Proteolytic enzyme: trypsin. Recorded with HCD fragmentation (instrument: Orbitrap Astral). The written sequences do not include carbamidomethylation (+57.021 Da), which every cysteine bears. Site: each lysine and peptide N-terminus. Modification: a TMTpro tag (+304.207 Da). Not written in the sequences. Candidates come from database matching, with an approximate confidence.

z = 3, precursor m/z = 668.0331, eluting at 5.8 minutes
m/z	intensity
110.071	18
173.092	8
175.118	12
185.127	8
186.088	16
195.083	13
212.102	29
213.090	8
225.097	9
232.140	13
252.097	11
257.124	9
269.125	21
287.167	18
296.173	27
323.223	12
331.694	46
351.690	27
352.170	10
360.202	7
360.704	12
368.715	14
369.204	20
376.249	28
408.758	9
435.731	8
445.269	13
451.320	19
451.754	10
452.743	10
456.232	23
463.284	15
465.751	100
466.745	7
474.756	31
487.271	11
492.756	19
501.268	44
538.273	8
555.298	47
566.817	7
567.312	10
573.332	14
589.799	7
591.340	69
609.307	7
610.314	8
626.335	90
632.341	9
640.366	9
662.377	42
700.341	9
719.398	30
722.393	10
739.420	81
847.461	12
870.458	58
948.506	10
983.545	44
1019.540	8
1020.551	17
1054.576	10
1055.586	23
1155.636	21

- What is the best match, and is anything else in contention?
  {"ASQAGQTALMLAVSHGR": "near certain, 99%"}

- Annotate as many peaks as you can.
  110.071: imm H
173.092: TA internal
175.118: y1
185.127: AL internal
186.088: GQ internal
225.097: SH internal
232.140: y2
257.124: QAG internal
352.170: y3-NH3
369.204: y3
376.249: b1
435.731: y8^2
445.269: b2-H2O
456.232: y4
463.284: b2
538.273: y5-NH3
555.298: y5
573.332: b3-H2O
591.340: b3
609.307: y6-NH3
626.335: y6
662.377: b4
719.398: b5
722.393: y7-NH3
739.420: y7
847.461: b6
870.458: y8
948.506: b7
983.545: y9
1019.540: b8
1054.576: y10
1155.636: y11

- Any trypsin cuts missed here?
  The peptide contains none.

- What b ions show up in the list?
  b1, b2, b3, b4, b5, b6, b7 and b8.

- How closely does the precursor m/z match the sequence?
  Calculated m/z: 668.0323; error: +1.2 ppm.